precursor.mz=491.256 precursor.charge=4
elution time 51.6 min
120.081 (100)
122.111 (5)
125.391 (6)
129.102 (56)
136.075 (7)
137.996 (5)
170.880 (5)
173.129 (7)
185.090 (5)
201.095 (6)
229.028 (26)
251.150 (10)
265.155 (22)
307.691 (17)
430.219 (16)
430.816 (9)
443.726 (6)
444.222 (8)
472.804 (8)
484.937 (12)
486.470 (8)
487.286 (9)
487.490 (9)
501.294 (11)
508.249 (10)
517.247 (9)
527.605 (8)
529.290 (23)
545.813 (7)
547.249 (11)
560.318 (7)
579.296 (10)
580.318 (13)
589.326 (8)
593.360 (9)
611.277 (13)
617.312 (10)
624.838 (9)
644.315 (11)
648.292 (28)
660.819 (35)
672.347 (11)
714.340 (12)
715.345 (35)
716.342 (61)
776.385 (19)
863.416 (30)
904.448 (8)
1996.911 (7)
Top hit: SWRVISSIEQKTERNE
Estimated probability: 0.99
Chemical formula: C83H136N26O29; Calculated monoisotopic mass: 1960.9967 Da; Intensity explained: 26%; Bonds covered: 9 of 15; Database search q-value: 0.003; Protein: 14-3-3 protein beta/alpha (YWHAB, P31946); Organism: Homo sapiens; Precursor neutral mass: 1960.995 Da; Order not fixed by the main ion series: S1-R3, S7-I8, E13-E16
Labelled peaks:
660.819 y11++
648.292 y5
529.290 b4
776.385 y6
430.219 b3
501.294 a4
547.249 y4
508.249 y8-H2O++
617.312 y10++
517.247 y8++
904.448 y7
444.222 y7-NH3++
443.726 y7-H2O++
201.095 y3-NH3++

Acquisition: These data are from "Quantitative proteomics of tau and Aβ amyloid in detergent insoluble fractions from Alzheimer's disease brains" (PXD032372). Sample species: Homo sapiens. Sample details: material: frontal cortex; clinical group: Alzheimer's disease. The peptides result from digestion with Lys-N. The peptide ions were fragmented by HCD; the mass spectrometer was Orbitrap Eclipse.